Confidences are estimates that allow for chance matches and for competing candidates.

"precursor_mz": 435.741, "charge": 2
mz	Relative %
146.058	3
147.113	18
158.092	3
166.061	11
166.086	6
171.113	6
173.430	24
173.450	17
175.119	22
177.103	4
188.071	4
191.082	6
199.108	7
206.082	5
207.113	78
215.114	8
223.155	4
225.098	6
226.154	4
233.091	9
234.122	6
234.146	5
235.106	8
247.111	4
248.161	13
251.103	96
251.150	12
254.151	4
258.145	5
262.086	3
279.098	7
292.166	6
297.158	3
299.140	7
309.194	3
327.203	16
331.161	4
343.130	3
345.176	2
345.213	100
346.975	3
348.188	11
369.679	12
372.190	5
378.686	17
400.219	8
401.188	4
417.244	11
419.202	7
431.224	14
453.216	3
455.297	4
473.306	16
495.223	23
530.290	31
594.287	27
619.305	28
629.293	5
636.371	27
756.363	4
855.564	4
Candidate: AYYKPTK (very strong)
PTMs: none
Elemental formula: C42H63N9O11
Explained intensity: 35%
Bond coverage: 6 of 6
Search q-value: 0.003
Taxon: Clostridioides difficile
Stretches of unproven order: none
Peak identities: 147.113 y1; 207.113 a2; 235.106 b2; 248.161 y2; 327.203 y3-H2O; 345.213 y3; 400.219 y6^2; 455.297 y4-H2O; 473.306 y4; 636.371 y5

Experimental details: Source organism: Clostridioides difficile 630. Sample details: strain: 630; material: cell lysate; extract: RNA-bait pull-down eluate (streptavidin beads). Proteins were subjected to digestion with trypsin. MS instrument: Orbitrap Fusion | fragmentation: HCD.